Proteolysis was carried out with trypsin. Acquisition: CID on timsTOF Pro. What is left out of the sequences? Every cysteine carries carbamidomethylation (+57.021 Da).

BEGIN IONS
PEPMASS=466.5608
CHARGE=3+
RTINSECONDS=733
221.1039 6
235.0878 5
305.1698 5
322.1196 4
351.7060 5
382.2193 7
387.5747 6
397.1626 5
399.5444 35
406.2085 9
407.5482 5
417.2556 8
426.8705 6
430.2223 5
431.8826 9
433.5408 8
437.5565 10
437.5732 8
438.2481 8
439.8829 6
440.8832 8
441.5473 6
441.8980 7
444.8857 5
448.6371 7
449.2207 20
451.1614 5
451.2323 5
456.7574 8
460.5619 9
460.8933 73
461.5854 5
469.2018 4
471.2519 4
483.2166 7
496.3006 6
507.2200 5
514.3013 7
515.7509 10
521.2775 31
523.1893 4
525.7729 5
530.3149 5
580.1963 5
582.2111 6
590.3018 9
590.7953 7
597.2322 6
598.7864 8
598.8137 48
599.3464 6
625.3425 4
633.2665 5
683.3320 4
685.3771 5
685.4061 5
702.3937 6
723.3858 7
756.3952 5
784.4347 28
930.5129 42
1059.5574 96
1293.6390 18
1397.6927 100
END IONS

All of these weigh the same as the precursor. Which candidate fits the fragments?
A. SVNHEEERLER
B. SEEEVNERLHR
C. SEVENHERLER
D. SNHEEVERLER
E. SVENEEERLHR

Choice D, SNHEEVERLER. Compare the matched b and y ions: 1 for A, 0 for B, 1 for C, 5 for D and 0 for E.

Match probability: 99%
Fragment assignments:
mz,ion
322.1196,b3-NH3
351.7060,y5^2+
399.5444,y9^3+
417.2556,y3
437.5565,y10^3+
451.1614,b4-NH3
456.7574,y7-H2O^2+
460.5619,precursor-H2O^3+
460.8933,precursor-NH3^3+
521.2775,y8-H2O^2+
590.3018,y9-NH3^2+
597.2322,b5
598.8137,y9^2+
685.3771,y5-NH3
702.3937,y5
784.4347,y6-NH3
930.5129,y7
1059.5574,y8
1293.6390,y10-NH3
1397.6927,precursor